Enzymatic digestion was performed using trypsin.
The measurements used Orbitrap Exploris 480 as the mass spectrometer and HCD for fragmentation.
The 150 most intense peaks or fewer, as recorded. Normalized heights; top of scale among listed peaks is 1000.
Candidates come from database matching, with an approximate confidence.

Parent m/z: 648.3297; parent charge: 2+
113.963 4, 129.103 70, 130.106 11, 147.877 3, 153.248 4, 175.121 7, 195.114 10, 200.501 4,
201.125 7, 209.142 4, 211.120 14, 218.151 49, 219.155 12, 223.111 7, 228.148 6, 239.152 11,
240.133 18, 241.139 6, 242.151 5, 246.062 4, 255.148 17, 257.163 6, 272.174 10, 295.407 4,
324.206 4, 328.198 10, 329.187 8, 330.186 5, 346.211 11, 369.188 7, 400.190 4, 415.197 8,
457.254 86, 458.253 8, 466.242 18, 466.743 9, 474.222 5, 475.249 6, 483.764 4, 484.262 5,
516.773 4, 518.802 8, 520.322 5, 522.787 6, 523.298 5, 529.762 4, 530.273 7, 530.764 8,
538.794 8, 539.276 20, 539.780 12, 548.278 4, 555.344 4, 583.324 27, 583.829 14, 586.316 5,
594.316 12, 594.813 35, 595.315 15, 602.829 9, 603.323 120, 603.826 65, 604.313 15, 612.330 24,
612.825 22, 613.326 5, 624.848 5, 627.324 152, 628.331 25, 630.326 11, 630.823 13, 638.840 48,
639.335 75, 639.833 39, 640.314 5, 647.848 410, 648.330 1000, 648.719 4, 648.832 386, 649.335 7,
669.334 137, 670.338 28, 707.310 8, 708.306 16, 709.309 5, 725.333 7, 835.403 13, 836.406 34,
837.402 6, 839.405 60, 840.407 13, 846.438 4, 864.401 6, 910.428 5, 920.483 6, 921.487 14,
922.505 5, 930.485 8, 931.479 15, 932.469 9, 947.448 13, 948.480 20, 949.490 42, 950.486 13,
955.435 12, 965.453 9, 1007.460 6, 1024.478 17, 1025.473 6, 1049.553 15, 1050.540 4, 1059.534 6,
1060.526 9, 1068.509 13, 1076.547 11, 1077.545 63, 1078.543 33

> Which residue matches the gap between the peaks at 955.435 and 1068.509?
The separation is 113.074, consistent with leucine or isoleucine (L/I) at residue mass 113.084.

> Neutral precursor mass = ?
1294.645 Da, calculated as (m/z − 1.00728) × 2.

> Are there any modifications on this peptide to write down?
No, nothing to report.

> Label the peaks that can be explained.
m/z 648.330: precursor^2
m/z 648.832: precursor^2 M+1
m/z 627.324: b7
m/z 669.334: y6
m/z 457.254: y4
m/z 639.335: precursor-H2O^2
m/z 839.405: b9
m/z 639.833: precursor-H2O^2 M+1
m/z 670.338: y6 M+1
m/z 628.331: b7 M+1
m/z 1024.478: b11
m/z 255.148: y2-NH3
m/z 211.120: b2-NH3
m/z 840.407: b9 M+1
m/z 1068.509: y11
m/z 955.435: y10
m/z 272.174: y2
m/z 458.253: y4 M+1
m/z 175.121: y1
m/z 369.188: y3-NH3
m/z 649.335: precursor^2 M+2
m/z 1025.473: b11 M+1
m/z 228.148: b2
m/z 1007.460: b11-NH3
m/z 910.428: b10
m/z 324.206: b3-NH3

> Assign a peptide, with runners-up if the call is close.
ARLGGGDPDANPR [0.99]

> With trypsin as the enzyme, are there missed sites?
Yes, 1; the enzyme did not cut after R2.